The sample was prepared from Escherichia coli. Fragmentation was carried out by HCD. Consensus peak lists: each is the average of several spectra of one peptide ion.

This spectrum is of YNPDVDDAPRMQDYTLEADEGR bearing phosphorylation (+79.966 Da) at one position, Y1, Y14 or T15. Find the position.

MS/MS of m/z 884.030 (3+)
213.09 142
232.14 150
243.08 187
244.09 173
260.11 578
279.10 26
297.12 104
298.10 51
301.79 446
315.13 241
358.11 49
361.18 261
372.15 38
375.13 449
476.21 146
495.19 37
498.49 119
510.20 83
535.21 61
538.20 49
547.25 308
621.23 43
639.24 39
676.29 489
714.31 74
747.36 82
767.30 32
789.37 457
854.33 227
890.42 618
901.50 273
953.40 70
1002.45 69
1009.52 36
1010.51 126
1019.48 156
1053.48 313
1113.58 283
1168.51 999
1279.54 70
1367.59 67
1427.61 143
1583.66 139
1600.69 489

On the basis of y9 at 1053.48, y10 at 1168.51 and y12 at 1427.61, the site that fits is Y1, not Y14. Placement on Y1 fits y8 at 890.42, y9 at 1053.48 and y10 at 1168.51; placement on T15 does not. It is on Y1, making the peptide Y(ph)NPDVDDAPRMQDYTLEADEGR.

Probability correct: 0.98
Identified fragments: 213.09 internal PD | 232.14 y2 | 244.09 internal QD | 260.11 internal MQ | 279.10 internal DY | 361.18 y3 | 375.13 internal MQD | 476.21 y4 | 538.20 internal MQDY | 547.25 y5 | 676.29 y6 | 714.31 y12 2+ | 789.37 y7 | 890.42 y8 | 1053.48 y9 | 1168.51 y10 | 1279.54 y11-NH3 | 1427.61 y12